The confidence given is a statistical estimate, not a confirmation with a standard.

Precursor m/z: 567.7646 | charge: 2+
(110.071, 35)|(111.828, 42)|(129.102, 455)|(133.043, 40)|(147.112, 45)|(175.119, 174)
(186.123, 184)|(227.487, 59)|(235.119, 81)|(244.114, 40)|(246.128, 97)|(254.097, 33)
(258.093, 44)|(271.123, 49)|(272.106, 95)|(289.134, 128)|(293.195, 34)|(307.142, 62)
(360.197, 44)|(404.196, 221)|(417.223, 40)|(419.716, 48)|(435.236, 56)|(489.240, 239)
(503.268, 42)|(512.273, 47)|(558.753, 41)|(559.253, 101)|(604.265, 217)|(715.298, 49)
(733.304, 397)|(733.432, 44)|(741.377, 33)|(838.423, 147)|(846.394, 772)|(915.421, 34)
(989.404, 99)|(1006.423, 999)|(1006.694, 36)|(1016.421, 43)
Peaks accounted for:
ion	m/z
imm(C(cam))	133.043
y(1)	175.119
b(2)-H2O	271.123
b(2)-NH3	272.106
b(2)	289.134
y(3)	360.197
y(4)	489.240
p-H2O++	558.753
p-NH3++	559.253
y(5)	604.265
y(6)-H2O	715.298
y(6)	733.304
y(7)	846.394
y(8)-NH3	989.404
y(8)	1006.423
Candidate sequences:
1. KC[Carbamidomethyl]LEDENAR [secure, 99%]
PTMs: carbamidomethylation on C2; Precursor mass error: +1.0 ppm; Measured neutral mass: 1133.515 Da

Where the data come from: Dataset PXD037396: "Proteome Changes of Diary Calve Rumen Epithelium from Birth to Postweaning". Material from Bos taurus was analysed. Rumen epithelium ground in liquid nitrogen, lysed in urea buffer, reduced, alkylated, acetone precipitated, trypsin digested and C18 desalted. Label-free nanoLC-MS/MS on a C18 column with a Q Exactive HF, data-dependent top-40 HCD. Digestion of the proteins employed trypsin. For these measurements the instrument was Q Exactive HF and fragmentation was done by HCD.